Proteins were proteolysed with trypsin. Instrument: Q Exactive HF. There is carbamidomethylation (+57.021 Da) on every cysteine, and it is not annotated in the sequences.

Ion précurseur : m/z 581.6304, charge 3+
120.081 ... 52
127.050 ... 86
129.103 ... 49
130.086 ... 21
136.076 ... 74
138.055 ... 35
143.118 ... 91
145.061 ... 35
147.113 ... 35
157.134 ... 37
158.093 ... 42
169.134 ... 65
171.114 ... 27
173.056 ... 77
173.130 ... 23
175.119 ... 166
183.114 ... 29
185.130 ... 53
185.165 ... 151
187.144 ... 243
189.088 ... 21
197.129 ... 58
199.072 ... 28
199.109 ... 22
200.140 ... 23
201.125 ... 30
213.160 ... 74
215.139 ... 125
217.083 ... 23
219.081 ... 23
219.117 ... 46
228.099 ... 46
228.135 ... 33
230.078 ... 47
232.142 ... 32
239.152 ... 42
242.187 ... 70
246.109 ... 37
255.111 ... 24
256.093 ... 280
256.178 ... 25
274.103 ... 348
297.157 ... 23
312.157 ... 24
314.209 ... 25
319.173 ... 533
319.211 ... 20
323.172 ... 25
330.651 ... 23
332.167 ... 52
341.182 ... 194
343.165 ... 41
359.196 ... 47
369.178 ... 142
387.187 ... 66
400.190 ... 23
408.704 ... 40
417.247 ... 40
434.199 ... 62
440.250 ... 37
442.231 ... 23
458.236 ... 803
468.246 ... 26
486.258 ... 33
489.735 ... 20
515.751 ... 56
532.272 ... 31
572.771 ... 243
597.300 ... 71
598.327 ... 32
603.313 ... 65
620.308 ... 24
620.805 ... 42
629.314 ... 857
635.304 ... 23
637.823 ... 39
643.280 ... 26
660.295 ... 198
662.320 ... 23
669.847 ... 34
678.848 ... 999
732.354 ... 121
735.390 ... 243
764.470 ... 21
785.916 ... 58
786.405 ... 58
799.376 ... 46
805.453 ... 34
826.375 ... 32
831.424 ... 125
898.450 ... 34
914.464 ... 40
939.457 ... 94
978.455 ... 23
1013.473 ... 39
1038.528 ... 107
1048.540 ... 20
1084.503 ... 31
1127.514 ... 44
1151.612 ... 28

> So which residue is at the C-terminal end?
It is arginine (R).

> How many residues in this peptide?
Peptide length = 16 residues.

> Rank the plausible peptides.
GDTLVLNDVRPEDSGR (confident, 99%)

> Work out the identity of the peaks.
ion	m/z
y1	175.119
y2	232.142
y3	319.173
y4	434.199
y6	660.295
y6++	330.651
y7++	408.704
y8++	458.236
y9++	515.751
y10++	572.771
y11++	629.314
y12++	678.848
y13++	735.390
y14++	785.916
b2	173.056
b3	274.103
b4	387.187
b5	486.258
y1-NH3	158.093
y7-NH3	799.376
y7-NH3++	400.190
y9-NH3	1013.473
y10-NH3	1127.514
y11-H2O++	620.308
y11-NH3++	620.805
y12-H2O++	669.847
b3-H2O	256.093
b4-H2O	369.178
b5-H2O	468.246
a2	145.061
a3	246.109
a4	359.196
int. LV-CO	185.165
int. TL-CO	187.144
int. DT-CO	189.088
int. TL-H2O	197.129
int. DT-H2O	199.072
int. LN-CO	200.140
int. LV	213.160
int. TL	215.139
int. DT	217.083
int. LN	228.135
int. ND	230.078
int. VR	256.178
int. TLV	314.209
int. VLND	442.231
Probably mixed in: LAM[Oxidation]VEADLER/2 at m/z 581.80, with b2 185.130, b3 332.167, y3 417.247, y4 532.272, y5 603.313, y6 732.354, y7 831.424, y8 978.455